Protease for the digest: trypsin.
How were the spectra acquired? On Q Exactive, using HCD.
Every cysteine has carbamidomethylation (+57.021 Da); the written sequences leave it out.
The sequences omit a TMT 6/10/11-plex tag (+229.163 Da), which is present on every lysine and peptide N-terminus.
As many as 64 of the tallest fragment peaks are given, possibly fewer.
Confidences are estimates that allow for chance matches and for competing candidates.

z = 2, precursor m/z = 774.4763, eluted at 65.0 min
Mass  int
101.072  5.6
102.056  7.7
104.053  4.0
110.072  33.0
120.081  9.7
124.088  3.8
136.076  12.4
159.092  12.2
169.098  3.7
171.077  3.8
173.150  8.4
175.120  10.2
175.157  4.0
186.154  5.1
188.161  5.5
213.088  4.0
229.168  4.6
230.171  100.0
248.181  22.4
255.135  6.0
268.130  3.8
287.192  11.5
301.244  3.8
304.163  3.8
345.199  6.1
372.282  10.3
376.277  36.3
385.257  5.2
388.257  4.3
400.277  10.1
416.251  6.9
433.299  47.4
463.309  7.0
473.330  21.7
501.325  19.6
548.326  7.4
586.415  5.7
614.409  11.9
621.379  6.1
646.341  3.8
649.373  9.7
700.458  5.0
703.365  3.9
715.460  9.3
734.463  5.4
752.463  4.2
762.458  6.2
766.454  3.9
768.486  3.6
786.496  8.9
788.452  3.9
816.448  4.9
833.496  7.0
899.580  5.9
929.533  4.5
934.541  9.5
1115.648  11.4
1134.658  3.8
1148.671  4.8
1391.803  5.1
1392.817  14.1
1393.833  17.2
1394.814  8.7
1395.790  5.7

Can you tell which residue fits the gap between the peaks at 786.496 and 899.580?
Gap of 113.084 observed, consistent with residue mass 113.084 for leucine or isoleucine (L/I).

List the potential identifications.
GLTITAITDGK - very high

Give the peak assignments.
- 376.277: y1
- 433.299: y2
- 548.326: y3
- 649.373: y4
- 762.458: y5
- 833.496: y6
- 934.541: y7
- 1148.671: y9
- 287.192: b1
- 400.277: b2
- 501.325: b3
- 614.409: b4
- 715.460: b5
- 786.496: b6
- 899.580: b7
- 1115.648: b9
- 768.486: b6-H2O
- 372.282: a2
- 473.330: a3
- 586.415: a4
- 230.171: intact tag